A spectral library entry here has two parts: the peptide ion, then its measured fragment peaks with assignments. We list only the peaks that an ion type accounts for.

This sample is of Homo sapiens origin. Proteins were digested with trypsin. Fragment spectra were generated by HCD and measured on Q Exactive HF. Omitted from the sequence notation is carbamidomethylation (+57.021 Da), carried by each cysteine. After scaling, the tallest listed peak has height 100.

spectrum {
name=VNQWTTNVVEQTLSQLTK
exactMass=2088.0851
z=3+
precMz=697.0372
Ion m/z	Relative	ion
101.071	43.6	imm(Q)
102.055	59.1	imm(E)
129.102	28.7	y1-H2O
147.113	36.0	y1
214.118	44.4	b2
248.160	36.6	y2
489.305	29.3	y4
576.336	70.6	y5
689.424	100.0	y6
790.470	53.6	y7
844.393	33.2	b7
918.523	38.3	y8
943.447	28.7	b8
1047.564	57.8	y9
}
Est. probability: 99%

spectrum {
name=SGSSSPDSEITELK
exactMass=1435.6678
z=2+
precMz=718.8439
Ion m/z	Relative	ion
102.055	22.2	imm(E)
129.102	77.7	y1-H2O
130.086	20.6	y1-NH3
145.061	35.1	b2
147.113	38.9	y1
214.082	19.7	b3-H2O
232.093	31.3	b3
260.196	18.6	y2
301.116	24.4	b4-H2O
388.146	27.6	b5-H2O
490.290	18.9	y4
516.268	34.9	y9(2+)
709.839	18.2	precursor-H2O(2+)
710.343	18.5	precursor-H2O(2+) 13C
819.448	16.9	y7
1031.525	100.0	y9
1118.548	19.9	y10
}
Est. probability: 99%